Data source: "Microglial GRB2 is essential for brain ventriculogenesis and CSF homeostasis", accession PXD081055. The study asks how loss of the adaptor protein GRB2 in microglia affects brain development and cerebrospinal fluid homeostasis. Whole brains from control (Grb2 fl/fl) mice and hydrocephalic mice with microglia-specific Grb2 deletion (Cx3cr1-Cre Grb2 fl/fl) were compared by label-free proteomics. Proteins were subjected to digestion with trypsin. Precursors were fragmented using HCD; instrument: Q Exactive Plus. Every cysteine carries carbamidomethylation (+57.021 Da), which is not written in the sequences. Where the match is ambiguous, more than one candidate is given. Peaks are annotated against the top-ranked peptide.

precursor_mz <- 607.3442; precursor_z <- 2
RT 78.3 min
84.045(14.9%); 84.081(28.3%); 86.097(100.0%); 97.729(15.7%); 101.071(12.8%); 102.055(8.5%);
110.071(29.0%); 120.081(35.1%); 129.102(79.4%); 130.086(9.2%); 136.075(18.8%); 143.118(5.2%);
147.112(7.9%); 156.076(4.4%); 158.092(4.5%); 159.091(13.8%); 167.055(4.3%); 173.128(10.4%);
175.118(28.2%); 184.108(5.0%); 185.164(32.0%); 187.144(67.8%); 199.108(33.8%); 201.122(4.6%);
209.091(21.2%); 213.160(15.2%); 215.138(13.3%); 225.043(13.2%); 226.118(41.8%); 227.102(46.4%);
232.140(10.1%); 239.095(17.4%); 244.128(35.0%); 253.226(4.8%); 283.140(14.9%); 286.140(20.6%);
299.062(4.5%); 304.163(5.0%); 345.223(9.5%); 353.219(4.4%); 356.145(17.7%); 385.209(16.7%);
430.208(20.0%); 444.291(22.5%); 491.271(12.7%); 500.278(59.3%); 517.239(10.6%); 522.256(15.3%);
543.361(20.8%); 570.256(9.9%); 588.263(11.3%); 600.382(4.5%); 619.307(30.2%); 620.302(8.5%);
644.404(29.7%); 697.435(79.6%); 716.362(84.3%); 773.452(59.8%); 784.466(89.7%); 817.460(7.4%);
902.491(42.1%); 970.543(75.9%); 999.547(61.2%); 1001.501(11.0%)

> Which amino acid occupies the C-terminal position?
R, arginine.

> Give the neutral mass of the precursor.
1212.674 Da, calculated as (m/z − 1.00728) × 2.

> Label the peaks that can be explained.
175.118: y1+; 232.140: y2+; 345.223: y3+; 444.291: y4+; 543.361: y5+; 644.404: y6+; 773.452: y7+; 902.491: y8+; 999.547: y9+; 500.278: y9++; 215.138: b2+; 158.092: y1-NH3+; 491.271: y9-H2O++; 187.144: a2+; 356.145: int PEE; 84.045: immonium E-H2O; 86.097: immonium L/I; 102.055: immonium E

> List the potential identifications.
TLPEETVVIGR, almost certain

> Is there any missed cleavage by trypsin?
No, none.

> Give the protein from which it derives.
F-box only protein 6 (Fbxo6, Q9QZN4), residues 261 to 271.